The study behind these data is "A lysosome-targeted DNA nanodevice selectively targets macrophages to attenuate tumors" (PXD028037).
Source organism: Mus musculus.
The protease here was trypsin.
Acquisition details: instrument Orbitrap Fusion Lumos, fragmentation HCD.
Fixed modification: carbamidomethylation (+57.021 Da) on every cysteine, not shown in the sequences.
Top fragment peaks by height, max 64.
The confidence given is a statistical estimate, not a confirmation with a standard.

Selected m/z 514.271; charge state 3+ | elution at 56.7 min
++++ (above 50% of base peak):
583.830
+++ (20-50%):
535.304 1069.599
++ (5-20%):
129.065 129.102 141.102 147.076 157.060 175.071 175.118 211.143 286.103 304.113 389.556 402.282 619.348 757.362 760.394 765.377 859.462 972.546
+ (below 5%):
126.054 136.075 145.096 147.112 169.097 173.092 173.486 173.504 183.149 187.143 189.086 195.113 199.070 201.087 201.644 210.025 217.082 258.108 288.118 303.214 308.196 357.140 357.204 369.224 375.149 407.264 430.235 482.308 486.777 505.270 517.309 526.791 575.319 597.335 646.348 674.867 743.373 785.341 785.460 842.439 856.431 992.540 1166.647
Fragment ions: [(141.102, "int. AP-CO"), (147.076, "a2"), (157.060, "b2-H2O"), (169.097, "int. AP"), (173.092, "int. EA-CO"), (175.071, "b2"), (175.118, "y1"), (183.149, "int. PL-CO"), (189.086, "int. SE-CO"), (195.113, "int. PP"), (199.070, "int. SE-H2O"), (201.087, "int. EA"), (201.644, "y3^2"), (211.143, "int. PL"), (217.082, "int. SE"), (286.103, "b3-H2O"), (288.118, "int. SEA"), (303.214, "y2"), (304.113, "b3"), (308.196, "int. PPL"), (357.140, "b4-H2O"), (375.149, "b4"), (402.282, "y3"), (407.264, "int. PPLV"), (430.235, "y7^2"), (486.777, "y8^2"), (517.309, "y4"), (526.791, "y9-NH3^2"), (535.304, "y9^2"), (575.319, "y10-NH3^2"), (583.830, "y10^2"), (619.348, "y11^2"), (646.348, "y5"), (674.867, "y12-H2O^2"), (743.373, "y6-NH3"), (760.394, "y6"), (842.439, "y7-NH3"), (859.462, "y7"), (972.546, "y8"), (1069.599, "y9"), (1166.647, "y10")]
Proposed peptides:
1) SSEAPPLVNEDVKR: 99%
Modifications: none
Chemical formula: C65H109N19O24
Calculated monoisotopic mass: 1539.7893 Da
Explained intensity: 82%
Bond coverage: 12 of 13
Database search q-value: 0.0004
Protein's organism: Mus musculus